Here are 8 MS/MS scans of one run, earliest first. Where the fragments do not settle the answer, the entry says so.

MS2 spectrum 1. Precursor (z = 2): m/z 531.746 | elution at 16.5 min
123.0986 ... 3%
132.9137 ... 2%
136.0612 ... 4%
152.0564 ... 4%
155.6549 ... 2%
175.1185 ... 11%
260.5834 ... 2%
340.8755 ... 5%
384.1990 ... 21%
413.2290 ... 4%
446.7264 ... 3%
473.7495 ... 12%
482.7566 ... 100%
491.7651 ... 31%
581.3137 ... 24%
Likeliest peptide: SRAS[Phospho]PATHR
Conf.: 0.80
Could also be: S[Phospho]RASPATHR 0.10
The peaks do not settle the modification site.
Protein: Serine/arginine repetitive matrix protein 2 (SRRM2, Q9UQ35)
Observed mass: 1061.477 Da
Peak annotations, taking the likeliest candidate:
175.1185	y1
413.2290	y3
581.3137	y5
384.1990	b4-H3PO4
482.7566	precursor-H3PO4^2

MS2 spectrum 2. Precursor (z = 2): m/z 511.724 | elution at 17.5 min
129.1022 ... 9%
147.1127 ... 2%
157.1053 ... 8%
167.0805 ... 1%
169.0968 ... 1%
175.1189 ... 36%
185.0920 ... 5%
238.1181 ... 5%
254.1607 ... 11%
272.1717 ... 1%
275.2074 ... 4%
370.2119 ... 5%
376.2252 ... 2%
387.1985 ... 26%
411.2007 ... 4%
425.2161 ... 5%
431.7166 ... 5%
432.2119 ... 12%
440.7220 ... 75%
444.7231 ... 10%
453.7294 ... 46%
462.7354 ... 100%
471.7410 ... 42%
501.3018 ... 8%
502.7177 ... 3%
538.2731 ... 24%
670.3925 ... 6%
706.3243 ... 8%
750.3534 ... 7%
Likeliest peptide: RPNTS[Phospho]PDR
Conf.: 0.85
Could also be: RPNT[Phospho]SPDR 0.05
The peaks do not settle the modification site.
Theoretical neutral mass: 1021.4342 Da
Protein: Zinc finger CCCH domain-containing protein 18 (ZC3H18, Q86VM9)
Observed mass: 1021.433 Da
Peak annotations, taking the likeliest candidate:
175.1189	y1
387.1985	y3
254.1607	b2
538.2731	b5-H3PO4
750.3534	b7-H3PO4
462.7354	precursor-H3PO4^2
502.7177	precursor-H2O^2

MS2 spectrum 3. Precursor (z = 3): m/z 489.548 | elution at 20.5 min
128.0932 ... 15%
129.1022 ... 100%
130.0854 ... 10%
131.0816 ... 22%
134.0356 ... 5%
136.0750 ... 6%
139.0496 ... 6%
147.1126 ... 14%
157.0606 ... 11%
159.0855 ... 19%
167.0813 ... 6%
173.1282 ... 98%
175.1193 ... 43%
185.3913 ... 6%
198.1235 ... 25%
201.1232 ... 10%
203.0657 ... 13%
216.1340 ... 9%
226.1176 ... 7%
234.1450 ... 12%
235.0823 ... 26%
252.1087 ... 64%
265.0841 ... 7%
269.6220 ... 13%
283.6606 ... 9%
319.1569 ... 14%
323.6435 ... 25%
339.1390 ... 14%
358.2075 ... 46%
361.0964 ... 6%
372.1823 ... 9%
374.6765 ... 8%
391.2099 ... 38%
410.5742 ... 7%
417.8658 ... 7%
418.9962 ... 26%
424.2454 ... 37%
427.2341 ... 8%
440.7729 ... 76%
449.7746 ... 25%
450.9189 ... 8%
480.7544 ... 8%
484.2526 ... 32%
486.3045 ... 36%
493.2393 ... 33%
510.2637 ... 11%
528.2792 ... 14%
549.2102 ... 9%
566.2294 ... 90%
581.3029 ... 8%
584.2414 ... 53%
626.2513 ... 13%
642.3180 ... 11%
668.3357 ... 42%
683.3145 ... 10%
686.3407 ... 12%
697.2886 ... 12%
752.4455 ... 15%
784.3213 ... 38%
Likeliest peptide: NHSSGTVSATS[Phospho]PNK
Conf.: 0.90
Could also be: NHSSGTVSAT[Phospho]SPNK 0.05
The peaks do not settle the modification site.
Theoretical neutral mass: 1465.6199 Da
Protein: HMG box-containing protein 1 (HBP1, O60381)
Observed mass: 1465.622 Da
Peak annotations, taking the likeliest candidate:
147.1126	y1
131.0816	y2^2
358.2075	y3
626.2513	y5
697.2886	y6
784.3213	y7
252.1087	b2
339.1390	b3
584.2414	b6
683.3145	b7
129.1022	y1-H2O
130.0854	y1-NH3
427.2341	y4-H3PO4
528.2792	y5-H3PO4
686.3407	y7-H3PO4
235.0823	b2-NH3
566.2294	b6-H2O

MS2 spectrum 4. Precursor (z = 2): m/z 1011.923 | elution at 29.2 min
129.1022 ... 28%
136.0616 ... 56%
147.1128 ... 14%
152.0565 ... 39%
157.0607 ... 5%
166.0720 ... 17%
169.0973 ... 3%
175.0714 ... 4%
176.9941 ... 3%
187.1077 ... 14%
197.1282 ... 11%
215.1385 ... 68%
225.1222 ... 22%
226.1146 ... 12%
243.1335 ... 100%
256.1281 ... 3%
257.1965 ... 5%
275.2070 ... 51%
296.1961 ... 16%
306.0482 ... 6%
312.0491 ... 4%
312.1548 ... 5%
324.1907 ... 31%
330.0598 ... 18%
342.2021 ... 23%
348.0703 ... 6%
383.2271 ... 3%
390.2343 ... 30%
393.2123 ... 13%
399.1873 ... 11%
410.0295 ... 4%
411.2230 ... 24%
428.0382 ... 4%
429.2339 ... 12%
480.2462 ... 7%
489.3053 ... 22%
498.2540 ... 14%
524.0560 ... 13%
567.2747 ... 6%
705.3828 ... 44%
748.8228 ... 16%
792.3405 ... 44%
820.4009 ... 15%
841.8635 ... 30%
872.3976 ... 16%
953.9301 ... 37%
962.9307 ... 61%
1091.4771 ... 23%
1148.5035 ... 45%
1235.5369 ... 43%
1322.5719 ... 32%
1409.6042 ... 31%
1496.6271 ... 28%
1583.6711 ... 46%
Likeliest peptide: ELVSSSSSGSDS[Phospho]DSEVDKK
Conf.: 0.55
Could also be: ELVSSSSSGS[Phospho]DSDSEVDKK 0.45
The peaks do not settle the modification site.
Protein: Activated RNA polymerase II transcriptional coactivator p15 (SUB1, P53999)
Observed mass: 2021.831 Da
Peak annotations, taking the likeliest candidate:
147.1128	y1
275.2070	y2
390.2343	y3
489.3053	y4
705.3828	y6
820.4009	y7
243.1335	b2
342.2021	b3
429.2339	b4
129.1022	y1-H2O
257.1965	y2-H2O
1091.4771	y10-H3PO4
1148.5035	y11-H3PO4
1235.5369	y12-H3PO4
1322.5719	y13-H3PO4
1409.6042	y14-H3PO4
1496.6271	y15-H3PO4
748.8228	y15-H3PO4^2
1583.6711	y16-H3PO4
792.3405	y16-H3PO4^2
841.8635	y17-H3PO4^2
225.1222	b2-H2O
324.1907	b3-H2O
411.2230	b4-H2O
498.2540	b5-H2O
215.1385	a2
962.9307	precursor-H3PO4^2
157.0607	int(SS-H2O)
169.0973	int(VS-H2O)
175.0714	int(SS)
187.1077	int(VS)

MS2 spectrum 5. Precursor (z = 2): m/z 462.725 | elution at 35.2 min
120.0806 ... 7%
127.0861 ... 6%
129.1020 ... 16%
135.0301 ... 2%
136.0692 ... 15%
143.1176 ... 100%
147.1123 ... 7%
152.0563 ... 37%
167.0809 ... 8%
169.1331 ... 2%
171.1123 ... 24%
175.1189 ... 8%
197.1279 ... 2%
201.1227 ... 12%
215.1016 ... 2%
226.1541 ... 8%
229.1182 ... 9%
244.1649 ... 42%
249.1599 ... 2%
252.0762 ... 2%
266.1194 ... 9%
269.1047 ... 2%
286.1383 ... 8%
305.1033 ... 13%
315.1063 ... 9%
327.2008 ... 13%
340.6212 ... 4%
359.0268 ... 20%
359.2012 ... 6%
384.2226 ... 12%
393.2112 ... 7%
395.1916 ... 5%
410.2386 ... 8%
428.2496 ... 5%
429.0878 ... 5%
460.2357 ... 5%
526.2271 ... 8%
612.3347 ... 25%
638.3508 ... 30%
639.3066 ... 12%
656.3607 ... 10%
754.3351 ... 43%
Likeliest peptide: AVDITT[Phospho]PK
Conf.: 0.95
Theoretical neutral mass: 923.4365 Da
Protein: PC4 and SFRS1-interacting protein (PSIP1, O75475)
Observed mass: 923.435 Da
Peak annotations:
147.1123	y1
244.1649	y2
526.2271	y4
639.3066	y5
754.3351	y6
171.1123	b2
286.1383	b3
129.1020	y1-H2O
226.1541	y2-H2O
327.2008	y3-H3PO4
428.2496	y4-H3PO4
656.3607	y6-H3PO4
143.1176	a2
201.1227	int(DI-CO)
215.1016	int(VD)
229.1182	int(DI)

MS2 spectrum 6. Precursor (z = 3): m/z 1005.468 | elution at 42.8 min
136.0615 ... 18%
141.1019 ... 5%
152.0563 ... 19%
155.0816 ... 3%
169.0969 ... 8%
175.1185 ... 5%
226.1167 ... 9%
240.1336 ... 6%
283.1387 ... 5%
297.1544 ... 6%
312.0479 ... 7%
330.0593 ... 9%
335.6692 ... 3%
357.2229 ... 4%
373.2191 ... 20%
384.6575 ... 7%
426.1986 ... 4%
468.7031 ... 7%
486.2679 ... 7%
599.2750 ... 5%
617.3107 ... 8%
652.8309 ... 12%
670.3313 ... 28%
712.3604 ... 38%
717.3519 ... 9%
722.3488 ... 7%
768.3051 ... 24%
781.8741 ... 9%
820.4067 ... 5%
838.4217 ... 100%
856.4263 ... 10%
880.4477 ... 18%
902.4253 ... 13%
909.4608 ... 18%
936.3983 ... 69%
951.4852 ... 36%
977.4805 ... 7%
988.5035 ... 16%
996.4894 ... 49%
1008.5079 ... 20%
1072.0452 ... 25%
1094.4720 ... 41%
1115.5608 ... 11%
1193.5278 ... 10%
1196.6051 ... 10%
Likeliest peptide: ISREPEPAAGPQAEESATVSAPAPMS[Phospho]PTR
Conf.: 0.99
Theoretical neutral mass: 3013.3852 Da
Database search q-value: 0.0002
Protein: Sodium channel modifier 1 (SCNM1, Q9BWG6)
Observed mass: 3013.382 Da
Peak annotations:
175.1185	y1
373.2191	y3
768.3051	y6
384.6575	y6^2
936.3983	y8
468.7031	y8^2
1094.4720	y10
1193.5278	y11
357.2229	b3
486.2679	b4
712.3604	b6
880.4477	b8
951.4852	b9
1008.5079	b10
617.3107	b12^2
652.8309	b13^2
717.3519	b14^2
781.8741	b15^2
670.3313	y6-H3PO4
335.6692	y6-H3PO4^2
838.4217	y8-H3PO4
909.4608	y9-H3PO4
996.4894	y10-H3PO4
1196.6051	y12-H3PO4
902.4253	b18-H2O^2
141.1019	int(PA-CO)
155.0816	int(GP)
169.0969	int(PA)
226.1167	int(PQ)
240.1336	int(PAA)
283.1387	int(GPQ)
297.1544	int(PQA)
426.1986	int(PQAE)

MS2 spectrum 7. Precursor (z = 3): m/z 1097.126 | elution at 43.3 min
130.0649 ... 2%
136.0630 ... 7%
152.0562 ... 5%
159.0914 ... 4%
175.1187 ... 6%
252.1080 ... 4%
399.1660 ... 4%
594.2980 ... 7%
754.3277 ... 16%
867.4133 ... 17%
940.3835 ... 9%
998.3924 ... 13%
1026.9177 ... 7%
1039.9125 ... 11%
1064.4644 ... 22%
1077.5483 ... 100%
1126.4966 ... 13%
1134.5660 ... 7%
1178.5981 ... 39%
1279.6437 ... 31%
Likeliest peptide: WTEGQSNHS[Phospho]TGYESDNHTTPILC[Carbamidomethyl]GAQYR
Conf.: 0.30
Could also be: WTEGQSNHSTGYES[Phospho]DNHTTPILC[Carbamidomethyl]GAQYR 0.30; WTEGQSNHST[Phospho]GYESDNHTTPILC[Carbamidomethyl]GAQYR 0.20; WTEGQS[Phospho]NHSTGYESDNHTTPILC[Carbamidomethyl]GAQYR 0.05
The peaks do not settle the modification site.
Protein: Wilms tumor protein (WT1, P19544)
Observed mass: 3288.356 Da
Peak annotations, taking the likeliest candidate:
175.1187	y1
594.2980	y5
754.3277	y6
867.4133	y7
1077.5483	y9
1178.5981	y10
1279.6437	y11
940.3835	b8
1126.4966	y20-H3PO4^2
399.1660	b3-H2O
1064.4644	precursor-H3PO4^3
252.1080	int(NH)
159.0914	immonium W

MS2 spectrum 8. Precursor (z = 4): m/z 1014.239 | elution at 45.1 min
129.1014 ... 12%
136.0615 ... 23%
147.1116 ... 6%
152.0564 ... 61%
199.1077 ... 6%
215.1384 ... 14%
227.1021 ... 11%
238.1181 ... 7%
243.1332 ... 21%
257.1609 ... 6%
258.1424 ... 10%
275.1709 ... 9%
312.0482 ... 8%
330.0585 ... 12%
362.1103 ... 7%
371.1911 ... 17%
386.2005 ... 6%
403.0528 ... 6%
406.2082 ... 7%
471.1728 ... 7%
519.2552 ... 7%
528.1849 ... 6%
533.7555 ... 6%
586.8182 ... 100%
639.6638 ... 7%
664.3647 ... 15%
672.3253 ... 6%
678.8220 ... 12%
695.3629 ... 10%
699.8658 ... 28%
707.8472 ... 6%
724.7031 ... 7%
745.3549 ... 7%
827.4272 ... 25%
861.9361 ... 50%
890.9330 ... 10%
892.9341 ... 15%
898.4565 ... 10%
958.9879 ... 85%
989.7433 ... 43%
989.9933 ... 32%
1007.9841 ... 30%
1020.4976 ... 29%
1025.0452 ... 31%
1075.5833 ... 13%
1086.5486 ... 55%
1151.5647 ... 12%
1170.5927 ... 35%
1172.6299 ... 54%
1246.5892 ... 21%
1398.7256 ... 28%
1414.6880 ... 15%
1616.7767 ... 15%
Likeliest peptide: LEQPEEDKYSKPTAPAPSAPPS[Phospho]PSAPEPPKADLFEQK
Conf.: 0.90
Theoretical neutral mass: 4052.9296 Da
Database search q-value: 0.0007
Protein: Protein AF-17 (MLLT6, P55198)
Observed mass: 4052.927 Da
Peak annotations:
147.1116	y1
275.1709	y2
664.3647	y5
1075.5833	y9
1172.6299	y10
586.8182	y10^2
1398.7256	y12
699.8658	y12^2
827.4272	y15^2
1007.9841	y18^2
672.3253	y18^3
243.1332	b2
371.1911	b3
1616.7767	b14
892.9341	b16^2
1020.4976	b19^2
129.1014	y1-H2O
257.1609	y2-H2O
258.1424	y2-NH3
386.2005	y3-H2O
861.9361	y16-H3PO4^2
958.9879	y18-H3PO4^2
1086.5486	y21-H3PO4^2
1170.5927	y23-H3PO4^2
1246.5892	y24-NH3^2
215.1384	a2
989.7433	precursor-H3PO4^4
199.1077	int(PT)
227.1021	int(PE)
362.1103	int(PPS[Phospho])
471.1728	int(PEED)
989.9933	precursor-H3PO4^4 13C

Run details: Sample from Homo sapiens. Proteins were cut into peptides with trypsin. Instrument for these spectra: Q Exactive Plus.